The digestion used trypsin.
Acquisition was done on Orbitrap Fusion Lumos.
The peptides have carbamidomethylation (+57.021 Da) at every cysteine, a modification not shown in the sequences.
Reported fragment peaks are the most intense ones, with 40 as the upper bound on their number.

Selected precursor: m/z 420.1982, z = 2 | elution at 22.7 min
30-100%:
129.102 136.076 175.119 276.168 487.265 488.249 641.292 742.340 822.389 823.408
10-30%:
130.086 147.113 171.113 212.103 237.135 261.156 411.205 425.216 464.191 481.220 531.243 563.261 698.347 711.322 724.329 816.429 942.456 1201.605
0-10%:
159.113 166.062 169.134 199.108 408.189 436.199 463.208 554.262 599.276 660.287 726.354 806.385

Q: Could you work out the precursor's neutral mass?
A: The expression (m/z − 1.00728) × 2 evaluates to 838.382 Da.

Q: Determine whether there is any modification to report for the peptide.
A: No, nothing to report.

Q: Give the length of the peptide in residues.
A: Length: 7 residues.

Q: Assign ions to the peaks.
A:
m/z 742.340: y6+
m/z 641.292: y5+
m/z 175.119: y1+
m/z 136.076: imm. Y
m/z 171.113: a2+
m/z 425.216: y3+
m/z 724.329: y6-H2O+
m/z 199.108: b2+
m/z 408.189: y3-NH3+
m/z 554.262: y4+

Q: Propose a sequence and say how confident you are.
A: PTSEYSR
Chance of being right: 0.90

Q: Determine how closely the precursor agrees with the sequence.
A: The mass error is -0.3 ppm, as the calculated m/z is 420.1983.

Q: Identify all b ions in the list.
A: b2.

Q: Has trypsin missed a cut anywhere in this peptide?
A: There are none.